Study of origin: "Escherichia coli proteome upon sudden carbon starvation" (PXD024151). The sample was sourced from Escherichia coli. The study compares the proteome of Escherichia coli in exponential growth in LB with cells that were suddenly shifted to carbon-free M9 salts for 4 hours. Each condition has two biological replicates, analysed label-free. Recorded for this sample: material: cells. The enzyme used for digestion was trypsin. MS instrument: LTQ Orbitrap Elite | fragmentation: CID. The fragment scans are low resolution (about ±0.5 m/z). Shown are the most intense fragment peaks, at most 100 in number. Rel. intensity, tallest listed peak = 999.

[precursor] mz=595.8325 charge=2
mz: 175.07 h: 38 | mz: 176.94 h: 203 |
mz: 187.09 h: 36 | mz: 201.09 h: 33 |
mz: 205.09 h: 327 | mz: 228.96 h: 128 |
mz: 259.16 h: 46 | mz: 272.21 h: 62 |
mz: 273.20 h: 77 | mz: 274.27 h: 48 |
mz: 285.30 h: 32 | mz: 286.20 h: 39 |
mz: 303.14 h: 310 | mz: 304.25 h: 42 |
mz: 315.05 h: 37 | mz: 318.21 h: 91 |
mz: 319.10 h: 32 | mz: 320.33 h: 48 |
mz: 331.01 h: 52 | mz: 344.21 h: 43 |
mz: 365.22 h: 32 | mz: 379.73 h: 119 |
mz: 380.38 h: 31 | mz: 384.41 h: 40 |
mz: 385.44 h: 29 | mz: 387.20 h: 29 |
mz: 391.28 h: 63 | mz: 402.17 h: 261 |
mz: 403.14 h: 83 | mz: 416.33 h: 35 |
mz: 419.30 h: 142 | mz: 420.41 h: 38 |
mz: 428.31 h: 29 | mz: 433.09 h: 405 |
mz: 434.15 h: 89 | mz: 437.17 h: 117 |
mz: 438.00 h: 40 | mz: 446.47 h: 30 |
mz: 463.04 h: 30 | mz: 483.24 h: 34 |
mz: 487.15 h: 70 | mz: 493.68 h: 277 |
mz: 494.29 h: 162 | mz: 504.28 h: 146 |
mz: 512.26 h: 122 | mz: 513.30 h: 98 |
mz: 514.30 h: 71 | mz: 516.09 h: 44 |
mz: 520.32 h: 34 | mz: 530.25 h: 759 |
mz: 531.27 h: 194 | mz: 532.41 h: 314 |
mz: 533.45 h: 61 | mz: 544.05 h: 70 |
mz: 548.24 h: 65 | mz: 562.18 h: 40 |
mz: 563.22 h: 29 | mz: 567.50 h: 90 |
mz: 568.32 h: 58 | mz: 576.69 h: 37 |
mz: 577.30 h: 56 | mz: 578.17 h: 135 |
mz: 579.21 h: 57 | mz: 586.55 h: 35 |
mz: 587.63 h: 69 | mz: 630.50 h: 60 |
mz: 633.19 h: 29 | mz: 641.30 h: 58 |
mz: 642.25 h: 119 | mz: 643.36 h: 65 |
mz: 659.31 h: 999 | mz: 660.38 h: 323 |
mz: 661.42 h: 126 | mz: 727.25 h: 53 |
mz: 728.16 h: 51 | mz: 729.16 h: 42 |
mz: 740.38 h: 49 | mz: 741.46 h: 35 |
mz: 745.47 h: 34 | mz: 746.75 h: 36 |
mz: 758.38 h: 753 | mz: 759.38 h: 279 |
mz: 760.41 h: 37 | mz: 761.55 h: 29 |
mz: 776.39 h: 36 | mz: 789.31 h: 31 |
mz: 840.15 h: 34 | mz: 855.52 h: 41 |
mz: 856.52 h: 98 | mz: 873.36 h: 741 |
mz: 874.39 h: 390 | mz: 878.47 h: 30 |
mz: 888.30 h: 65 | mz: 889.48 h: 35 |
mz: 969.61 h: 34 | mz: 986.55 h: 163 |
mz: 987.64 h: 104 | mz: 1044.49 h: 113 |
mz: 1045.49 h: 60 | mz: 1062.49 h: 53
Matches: {"GFIDVEQVRK": "99%"}
Modifications: none | Elemental formula: C53H87N15O16 | Calculated monoisotopic mass: 1189.6455 Da | Precursor error: +4.1 ppm | Matched intensity: 70% | Cleavages seen: 9 of 9 | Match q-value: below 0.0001 | Protein match: Glucose-1-phosphate thymidylyltransferase 1 (rfbA, P37744) | Protein positions: 262-271 | Observed mass: 1189.650 Da | Order not fixed by the main ion series: none
Assigned peaks: 176.94 = a2; 187.09 = b2-H2O; 205.09 = b2; 303.14 = y2; 318.21 = b3; 379.73 = y6++; 402.17 = y3; 403.14 = y3 13C; 433.09 = b4; 434.15 = b4 13C; 437.17 = y7++; 493.68 = y8++; 512.26 = y4-H2O; 530.25 = y4; 531.27 = y4 13C; 532.41 = b5; 533.45 = b5 13C; 567.50 = y9++; 641.30 = y5-H2O; 642.25 = y5-NH3; 659.31 = y5; 660.38 = y5 13C; 740.38 = y6-H2O; 758.38 = y6; 759.38 = y6 13C; 789.31 = b7; 873.36 = y7; 874.39 = y7 13C; 888.30 = b8; 889.48 = b8 13C; 986.55 = y8; 987.64 = y8 13C; 1044.49 = b9; 1045.49 = b9 13C